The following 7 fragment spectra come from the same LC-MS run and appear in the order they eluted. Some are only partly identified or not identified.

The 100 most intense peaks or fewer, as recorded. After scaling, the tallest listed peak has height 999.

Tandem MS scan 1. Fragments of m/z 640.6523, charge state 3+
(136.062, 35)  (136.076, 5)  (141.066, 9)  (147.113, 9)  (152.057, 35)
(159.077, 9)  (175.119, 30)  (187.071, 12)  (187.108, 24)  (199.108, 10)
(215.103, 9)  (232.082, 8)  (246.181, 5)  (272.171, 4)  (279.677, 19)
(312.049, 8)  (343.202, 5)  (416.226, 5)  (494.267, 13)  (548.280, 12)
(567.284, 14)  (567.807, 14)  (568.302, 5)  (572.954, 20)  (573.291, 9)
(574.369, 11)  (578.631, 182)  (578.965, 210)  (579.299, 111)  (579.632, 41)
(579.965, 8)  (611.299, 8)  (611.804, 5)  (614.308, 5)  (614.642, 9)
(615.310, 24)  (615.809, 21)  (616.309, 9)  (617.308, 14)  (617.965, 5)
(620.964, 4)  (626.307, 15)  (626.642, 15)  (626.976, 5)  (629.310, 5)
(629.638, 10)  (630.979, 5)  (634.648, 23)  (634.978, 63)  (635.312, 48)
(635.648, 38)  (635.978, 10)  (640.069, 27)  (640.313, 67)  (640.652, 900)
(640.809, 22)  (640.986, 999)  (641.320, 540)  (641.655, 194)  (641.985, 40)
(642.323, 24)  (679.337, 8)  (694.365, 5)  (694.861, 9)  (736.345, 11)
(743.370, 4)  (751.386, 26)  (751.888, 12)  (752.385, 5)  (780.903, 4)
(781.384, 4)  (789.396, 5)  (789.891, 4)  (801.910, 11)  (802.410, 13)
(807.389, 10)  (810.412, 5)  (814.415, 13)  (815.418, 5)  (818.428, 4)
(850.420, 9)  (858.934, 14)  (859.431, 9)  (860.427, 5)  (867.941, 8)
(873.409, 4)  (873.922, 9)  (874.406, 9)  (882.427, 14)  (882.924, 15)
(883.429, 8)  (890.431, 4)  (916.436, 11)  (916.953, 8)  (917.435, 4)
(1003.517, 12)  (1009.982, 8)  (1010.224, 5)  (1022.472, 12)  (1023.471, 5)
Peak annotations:
- 640.99: prec(3+) M+1
- 640.65: prec(3+)
- 641.32: prec(3+) M+2
- 578.97: y15(3+) M+1
- 641.66: prec(3+) M+3
- 578.63: y15(3+)
- 579.30: y15(3+) M+2
- 634.98: prec-NH3(3+)
- 635.31: prec-NH3(3+) M+1
- 579.63: y15(3+) M+3
- 635.65: prec-NH3(3+) M+2
- 175.12: y1
- 751.39: y13-NH3(2+)
- 634.65: prec-H2O(3+)
- 279.68: y4(2+)
- 567.81: y10(2+)
- 858.93: y15-NH3(2+)
- 802.41: y14-NH3(2+) M+1
- 494.27: y9(2+)
- 814.42: y7-NH3
- 751.89: y13-NH3(2+) M+1
- 187.07: b2
- 916.44: y16-NH3(2+)
- 801.91: y14-NH3(2+)
- 635.98: prec-NH3(3+) M+3
- 159.08: a2
- 859.43: y15-NH3(2+) M+1
- 416.23: y7(2+)
- 752.39: y13-NH3(2+) M+2
- 815.42: y7-NH3 M+1
- 810.41: y14(2+)
- 694.37: y12-NH3(2+)
- 873.41: b16(2+)
Peptide matches:
- ADNTNNRFGVGSEINRR (high, 90%)
Precursor mass error: -0.4 ppm; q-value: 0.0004

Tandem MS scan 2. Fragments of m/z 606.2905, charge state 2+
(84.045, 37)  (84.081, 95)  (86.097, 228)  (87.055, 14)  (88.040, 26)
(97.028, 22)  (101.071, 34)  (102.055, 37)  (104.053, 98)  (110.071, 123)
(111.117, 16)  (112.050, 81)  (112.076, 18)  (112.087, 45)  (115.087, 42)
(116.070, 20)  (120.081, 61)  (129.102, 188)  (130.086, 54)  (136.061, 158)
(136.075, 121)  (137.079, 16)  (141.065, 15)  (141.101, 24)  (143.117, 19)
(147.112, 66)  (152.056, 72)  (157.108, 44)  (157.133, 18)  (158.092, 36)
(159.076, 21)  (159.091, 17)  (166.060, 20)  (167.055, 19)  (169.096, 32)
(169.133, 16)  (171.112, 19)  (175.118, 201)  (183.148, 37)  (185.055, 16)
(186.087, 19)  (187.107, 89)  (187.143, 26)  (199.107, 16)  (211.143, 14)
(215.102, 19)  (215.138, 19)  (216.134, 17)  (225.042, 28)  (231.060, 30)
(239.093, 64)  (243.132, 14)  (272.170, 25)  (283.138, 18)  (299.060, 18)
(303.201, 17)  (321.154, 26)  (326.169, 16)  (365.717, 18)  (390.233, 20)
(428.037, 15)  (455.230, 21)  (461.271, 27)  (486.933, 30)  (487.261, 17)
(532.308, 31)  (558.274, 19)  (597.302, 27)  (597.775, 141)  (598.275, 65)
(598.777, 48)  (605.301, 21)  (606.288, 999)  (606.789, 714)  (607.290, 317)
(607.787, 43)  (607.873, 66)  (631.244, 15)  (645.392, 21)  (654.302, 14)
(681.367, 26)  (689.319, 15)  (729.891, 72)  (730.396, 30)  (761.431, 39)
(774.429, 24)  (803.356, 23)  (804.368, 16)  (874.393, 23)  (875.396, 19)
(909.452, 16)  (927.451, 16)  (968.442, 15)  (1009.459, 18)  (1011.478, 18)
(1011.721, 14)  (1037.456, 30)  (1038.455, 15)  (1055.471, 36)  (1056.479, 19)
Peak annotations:
- 606.29: prec(2+)
- 606.79: prec(2+) M+1
- 607.29: prec(2+) M+2
- 175.12: y1
- 597.78: prec-NH3(2+)
- 136.08: imm(Y)
- 104.05: imm(M)
- 598.28: prec-NH3(2+) M+1
- 598.78: prec-NH3(2+) M+2
- 112.09: imm(R-NH3)
- 157.11: y1-H2O
- 607.79: prec(2+) M+3
- 1055.47: y9
- 158.09: y1-NH3
- 1037.46: b9
- 321.15: y2-NH3
- 803.36: b7
- 874.39: b8
- 1056.48: y9 M+1
- 558.27: b5
- 875.40: b8 M+1
- 1009.46: a9
- 159.09: imm(W)
- 137.08: imm(Y) M+1
- 968.44: y8
- 1038.46: b9 M+1
- 689.32: b6
- 87.06: imm(N)
- 654.30: y5
Peptide matches:
- RSGAWMNAYR (very high, 99%)
Precursor mass error: -0.1 ppm; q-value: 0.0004

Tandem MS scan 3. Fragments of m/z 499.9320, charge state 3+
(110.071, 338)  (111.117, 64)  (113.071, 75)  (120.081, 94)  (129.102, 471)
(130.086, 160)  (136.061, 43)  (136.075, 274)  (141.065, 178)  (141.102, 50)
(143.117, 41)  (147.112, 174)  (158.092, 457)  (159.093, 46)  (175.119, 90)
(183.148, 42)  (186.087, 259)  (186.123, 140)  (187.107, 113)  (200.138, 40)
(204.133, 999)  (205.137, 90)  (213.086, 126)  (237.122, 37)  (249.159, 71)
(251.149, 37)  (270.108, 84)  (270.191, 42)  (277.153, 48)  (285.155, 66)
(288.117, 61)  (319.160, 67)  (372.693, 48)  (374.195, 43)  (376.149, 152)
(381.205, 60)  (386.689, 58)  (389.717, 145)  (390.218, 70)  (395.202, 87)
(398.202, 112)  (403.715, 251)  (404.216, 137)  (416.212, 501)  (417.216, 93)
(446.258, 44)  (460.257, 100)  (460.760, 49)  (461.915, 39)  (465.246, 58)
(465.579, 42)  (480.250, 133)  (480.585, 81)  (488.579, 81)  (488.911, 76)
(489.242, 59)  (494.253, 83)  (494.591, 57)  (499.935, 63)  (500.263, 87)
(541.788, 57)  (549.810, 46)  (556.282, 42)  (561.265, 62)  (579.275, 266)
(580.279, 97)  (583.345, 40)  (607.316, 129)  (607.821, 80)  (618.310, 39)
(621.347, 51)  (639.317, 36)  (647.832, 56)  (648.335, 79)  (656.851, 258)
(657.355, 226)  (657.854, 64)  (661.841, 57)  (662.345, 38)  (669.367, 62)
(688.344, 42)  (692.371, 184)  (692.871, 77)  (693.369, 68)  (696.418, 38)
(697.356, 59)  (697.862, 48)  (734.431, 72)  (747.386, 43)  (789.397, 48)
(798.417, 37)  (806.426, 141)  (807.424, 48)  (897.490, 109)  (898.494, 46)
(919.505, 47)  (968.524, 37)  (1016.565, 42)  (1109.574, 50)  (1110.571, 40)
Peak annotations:
- 204.13: y2
- 416.21: y4
- 129.10: y1-H2O
- 158.09: a2
- 110.07: imm(H)
- 136.08: imm(Y)
- 579.28: y5
- 186.09: b2
- 656.85: y11(2+)
- 403.72: b7(2+)
- 657.36: y11(2+) M+1
- 147.11: y1
- 130.09: y1-NH3
- 376.15: int YPD
- 806.43: b7
- 186.12: y2-H2O
- 404.22: b7(2+) M+1
- 607.32: y10(2+)
- 213.09: int PD
- 187.11: y2-NH3
- 398.20: y4-H2O
- 460.26: b8(2+)
- 580.28: y5 M+1
- 417.22: y4 M+1
- 205.14: y2 M+1
- 395.20: b7-NH3(2+)
- 270.11: int PDG
- 494.25: prec-NH3(3+)
- 607.82: y10(2+) M+1
- 648.34: y11-NH3(2+)
- 249.16: int IY-CO
- 319.16: y3
- 285.16: b3
- 657.85: y11(2+) M+2
- 669.37: b6
- 561.27: y5-H2O
- 494.59: prec-NH3(3+) M+1
- 541.79: b9(2+)
- 647.83: b11(2+)
- 460.76: b8(2+) M+1
- 789.40: b7-NH3
- 807.42: b7 M+1
- 277.15: int IY
- 919.51: b8
- 549.81: y9(2+)
- 556.28: b5
- 270.19: int RL
- 461.92: y12(3+)
- 251.15: int LH
- 639.32: b11-NH3(2+)
Peptide matches:
- NAVDRLHIYPDGK (very high, 99%)
Precursor mass error: +0.4 ppm; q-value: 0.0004

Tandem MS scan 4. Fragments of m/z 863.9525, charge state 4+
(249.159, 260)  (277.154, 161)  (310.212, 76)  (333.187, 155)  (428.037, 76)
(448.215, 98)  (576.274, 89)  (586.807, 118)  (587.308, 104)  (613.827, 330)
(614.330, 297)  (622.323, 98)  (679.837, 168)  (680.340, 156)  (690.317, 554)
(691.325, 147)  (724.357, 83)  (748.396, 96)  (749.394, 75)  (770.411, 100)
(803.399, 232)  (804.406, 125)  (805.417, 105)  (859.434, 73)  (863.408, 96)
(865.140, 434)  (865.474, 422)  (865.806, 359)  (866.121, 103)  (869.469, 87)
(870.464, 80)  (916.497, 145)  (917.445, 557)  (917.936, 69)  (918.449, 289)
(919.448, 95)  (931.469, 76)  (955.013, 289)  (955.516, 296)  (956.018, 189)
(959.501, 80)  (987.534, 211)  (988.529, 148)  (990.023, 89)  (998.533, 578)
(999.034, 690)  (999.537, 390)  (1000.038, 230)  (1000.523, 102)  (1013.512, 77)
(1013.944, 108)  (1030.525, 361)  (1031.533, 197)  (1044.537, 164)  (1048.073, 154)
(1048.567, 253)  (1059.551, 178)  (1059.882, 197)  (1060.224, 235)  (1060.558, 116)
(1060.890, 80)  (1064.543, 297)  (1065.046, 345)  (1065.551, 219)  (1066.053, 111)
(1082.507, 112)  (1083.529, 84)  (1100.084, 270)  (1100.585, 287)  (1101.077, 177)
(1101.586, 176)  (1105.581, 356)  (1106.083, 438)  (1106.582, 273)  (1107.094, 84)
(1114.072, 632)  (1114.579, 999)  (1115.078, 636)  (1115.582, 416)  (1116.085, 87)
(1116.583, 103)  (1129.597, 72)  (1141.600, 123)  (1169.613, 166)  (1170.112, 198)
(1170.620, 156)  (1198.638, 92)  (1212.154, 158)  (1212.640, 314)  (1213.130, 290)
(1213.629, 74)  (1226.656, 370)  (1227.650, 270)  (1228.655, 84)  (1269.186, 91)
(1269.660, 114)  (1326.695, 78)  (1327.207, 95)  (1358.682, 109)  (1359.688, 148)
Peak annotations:
- 1114.58: b23(2+) M+1
- 999.03: y19(2+) M+1
- 1115.08: b23(2+) M+2
- 1114.07: b23(2+)
- 998.53: y19(2+)
- 917.45: y8
- 690.32: y6
- 1106.08: y21(2+) M+1
- 1115.58: b23(2+) M+3
- 999.54: y19(2+) M+2
- 1226.66: y11
- 1030.53: y9
- 1105.58: y21(2+)
- 1065.05: b22(2+) M+1
- 613.83: y11(2+)
- 614.33: y11(2+) M+1
- 1064.54: b22(2+)
- 955.52: y18(2+) M+1
- 955.01: y18(2+)
- 918.45: y8 M+1
- 1106.58: y21(2+) M+2
- 1227.65: y11 M+1
- 249.16: a2
- 1048.57: y20(2+) M+1
- 1060.22: y32(3+) M+2
- 803.40: y7
- 1000.04: y19(2+) M+3
- 1065.55: b22(2+) M+2
- 987.53: b9
- 1170.11: y23(2+) M+1
- 1031.53: y9 M+1
- 1059.88: y32(3+) M+1
- 956.02: y18(2+) M+2
- 1059.55: y32(3+)
- 679.84: b14(2+)
- 1169.61: y23(2+)
- 1044.54: b10
- 277.15: b2
- 1212.15: b25(2+)
- 680.34: b14(2+) M+1
- 1170.62: y23(2+) M+2
- 333.19: y3
- 1048.07: y20(2+)
- 988.53: b9 M+1
- 1359.69: b14 M+1
- 691.33: y6 M+1
- 916.50: b8
- 804.41: y7 M+1
- 586.81: b12(2+)
- 1060.56: y32(3+) M+3
- 1066.05: b22(2+) M+3
- 1358.68: b14
- 587.31: b12(2+) M+1
- 1000.52: b20(2+)
- 448.22: y4
- 622.32: b13(2+)
- 748.40: b6
- 919.45: y8 M+2
- 990.02: y19-NH3(2+)
- 576.27: y5
- 1228.66: y11 M+2
- 1013.51: y9-NH3
- 310.21: int PVI
- 749.39: b6 M+1
- 859.43: prec-H2O(4+)
- 1129.60: y10
Peptide matches:
- IYVDRTPAAGAGADVSGIERAGVPVINLNQDASR (very high, 99%)
Precursor mass error: +0.0 ppm; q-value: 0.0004

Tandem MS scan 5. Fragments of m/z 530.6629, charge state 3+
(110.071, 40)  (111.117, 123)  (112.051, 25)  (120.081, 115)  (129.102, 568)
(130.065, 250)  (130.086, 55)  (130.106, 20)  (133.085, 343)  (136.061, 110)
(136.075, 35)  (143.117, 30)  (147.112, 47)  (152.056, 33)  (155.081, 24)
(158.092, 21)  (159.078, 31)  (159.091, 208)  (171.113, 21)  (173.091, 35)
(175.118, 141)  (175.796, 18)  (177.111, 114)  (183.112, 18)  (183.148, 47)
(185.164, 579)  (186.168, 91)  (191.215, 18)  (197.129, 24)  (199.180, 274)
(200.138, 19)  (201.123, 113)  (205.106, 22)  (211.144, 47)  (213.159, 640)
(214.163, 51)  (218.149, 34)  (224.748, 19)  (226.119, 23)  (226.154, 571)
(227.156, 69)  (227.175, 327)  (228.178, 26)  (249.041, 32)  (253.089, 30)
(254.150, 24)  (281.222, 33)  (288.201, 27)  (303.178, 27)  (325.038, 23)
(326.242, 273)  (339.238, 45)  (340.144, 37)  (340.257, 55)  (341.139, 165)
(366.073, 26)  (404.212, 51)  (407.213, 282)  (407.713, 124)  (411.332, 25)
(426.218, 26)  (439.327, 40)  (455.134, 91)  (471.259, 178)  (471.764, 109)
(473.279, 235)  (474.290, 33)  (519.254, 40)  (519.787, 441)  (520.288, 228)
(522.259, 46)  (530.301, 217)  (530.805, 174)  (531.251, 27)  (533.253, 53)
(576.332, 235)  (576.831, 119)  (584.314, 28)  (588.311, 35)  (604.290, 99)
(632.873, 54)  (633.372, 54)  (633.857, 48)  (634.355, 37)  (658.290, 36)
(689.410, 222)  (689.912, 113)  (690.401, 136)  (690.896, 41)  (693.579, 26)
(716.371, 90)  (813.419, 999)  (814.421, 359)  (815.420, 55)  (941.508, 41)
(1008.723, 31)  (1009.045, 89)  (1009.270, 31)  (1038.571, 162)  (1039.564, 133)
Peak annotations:
- 813.42: y9
- 213.16: b2
- 185.16: a2
- 226.15: int PK
- 519.79: y11(2+)
- 814.42: y9 M+1
- 227.18: int LL
- 407.21: y9(2+)
- 199.18: int LL-CO
- 326.24: b3
- 576.33: y12(2+)
- 473.28: y5
- 520.29: y11(2+) M+1
- 689.41: y14(2+)
- 471.26: y10(2+)
- 1038.57: y11
- 175.12: y1
- 407.71: y9(2+) M+1
- 576.83: y12(2+) M+1
- 689.91: y14(2+) M+1
- 471.76: y10(2+) M+1
- 186.17: a2 M+1
- 716.37: y8
- 227.16: int PK M+1
- 815.42: y9 M+2
- 340.26: int LLL
- 632.87: y13(2+)
- 633.37: y13(2+) M+1
- 214.16: b2 M+1
- 183.15: int LP-CO
- 211.14: int LP
- 339.24: int LPK
- 941.51: y10
- 439.33: b4
- 588.31: y6
- 143.12: int GI-CO
- 303.18: y3
- 228.18: int LL M+1
- 411.33: a4
- 155.08: int PG
- 226.12: int PGA
- 171.11: int GI
- 158.09: y1-NH3
Peptide matches:
- VLLLLPKPGADGIAGR (very high, 99%)
Precursor mass error: +0.3 ppm; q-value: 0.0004

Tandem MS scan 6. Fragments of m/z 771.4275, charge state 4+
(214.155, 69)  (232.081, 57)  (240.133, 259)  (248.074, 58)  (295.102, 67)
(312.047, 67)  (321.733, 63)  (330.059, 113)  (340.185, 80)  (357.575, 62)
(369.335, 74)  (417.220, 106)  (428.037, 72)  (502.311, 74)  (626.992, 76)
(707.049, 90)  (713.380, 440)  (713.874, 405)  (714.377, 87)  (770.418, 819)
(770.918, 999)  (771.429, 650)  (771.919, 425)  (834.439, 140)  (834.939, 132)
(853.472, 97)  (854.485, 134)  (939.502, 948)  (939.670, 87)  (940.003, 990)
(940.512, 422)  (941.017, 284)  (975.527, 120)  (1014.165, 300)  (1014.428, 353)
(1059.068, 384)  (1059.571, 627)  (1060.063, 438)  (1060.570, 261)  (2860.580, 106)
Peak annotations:
- 940.00: y17(2+) M+1
- 939.50: y17(2+)
- 771.43: prec(4+)
- 1059.57: y20(2+) M+1
- 713.38: y13(2+)
- 940.51: y17(2+) M+2
- 1059.07: y20(2+)
- 941.02: y17(2+) M+3
- 240.13: int PAA
- 834.44: y15(2+)
- 834.94: y15(2+) M+1
- 417.22: y4
- 853.47: b9
- 340.19: int PLE
- 214.16: a2
Peptide matches:
- QILLDAAAGLPAAPLEIPLTPSREIDANGR (low, 60%)

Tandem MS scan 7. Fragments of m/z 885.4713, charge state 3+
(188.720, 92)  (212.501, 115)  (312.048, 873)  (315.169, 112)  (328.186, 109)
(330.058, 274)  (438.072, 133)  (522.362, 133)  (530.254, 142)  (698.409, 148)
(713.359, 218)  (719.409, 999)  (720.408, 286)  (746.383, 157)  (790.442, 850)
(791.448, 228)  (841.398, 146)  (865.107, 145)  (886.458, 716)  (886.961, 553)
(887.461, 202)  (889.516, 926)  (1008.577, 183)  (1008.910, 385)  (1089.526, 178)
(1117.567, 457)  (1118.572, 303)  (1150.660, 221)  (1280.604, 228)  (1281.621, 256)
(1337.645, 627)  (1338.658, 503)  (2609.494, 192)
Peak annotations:
- 719.41: y6
- 889.52: y8
- 790.44: y7
- 1337.65: b11
- 1338.66: b11 M+1
- 1117.57: b9
- 1118.57: b9 M+1
- 720.41: y6 M+1
- 791.45: y7 M+1
- 713.36: b6
Peptide matches:
- VRNIDDQYLYGPAFLVAPVTQFK (high, 90%)
Precursor mass error: +0.6 ppm; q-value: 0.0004

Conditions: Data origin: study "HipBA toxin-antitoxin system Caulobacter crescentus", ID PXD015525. Derived from Caulobacter vibrioides NA1000. The study examines three hipBA toxin-antitoxin modules in Caulobacter crescentus and their role in antibiotic persistence and phosphorylation of aminoacyl-tRNA synthetases. These runs are an initial phosphoproteome of unstressed wild-type NA1000 in exponential growth, analysed as strong cation exchange fractions enriched for phosphopeptides. Sample conditions: strain: NA1000; material: cells; genotype: wild type; time: exponential phase; medium: PYE; extract: SCX fraction, IMAC phosphopeptide enrichment. Protein digestion was performed with trypsin. Spectra from Q Exactive, fragmentation method HCD.